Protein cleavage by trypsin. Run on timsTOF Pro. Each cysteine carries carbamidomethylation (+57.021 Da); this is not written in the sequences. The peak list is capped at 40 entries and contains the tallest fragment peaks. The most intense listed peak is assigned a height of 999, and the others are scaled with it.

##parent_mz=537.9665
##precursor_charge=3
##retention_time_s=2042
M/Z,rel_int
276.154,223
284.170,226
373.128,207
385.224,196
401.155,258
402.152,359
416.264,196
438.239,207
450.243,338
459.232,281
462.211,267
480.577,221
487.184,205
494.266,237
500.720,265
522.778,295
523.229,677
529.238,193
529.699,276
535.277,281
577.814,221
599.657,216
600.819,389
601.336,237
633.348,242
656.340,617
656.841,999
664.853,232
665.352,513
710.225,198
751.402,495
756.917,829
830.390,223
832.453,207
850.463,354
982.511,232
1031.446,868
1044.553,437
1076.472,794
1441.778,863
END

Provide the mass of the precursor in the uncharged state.
Applying (m/z − 1.00728) × 3 yields 1610.878 Da.

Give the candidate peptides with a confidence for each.
  VAIQGVGHVGAYLAEK | 99%

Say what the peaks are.
276.154 y2
751.402 y7
850.463 y8
494.266 y9++
1044.553 y10
522.778 y10++
600.819 y12++
664.853 y13++
1441.778 y14
756.917 y15++
633.348 b13++
832.453 y8-H2O
656.340 y13-NH3++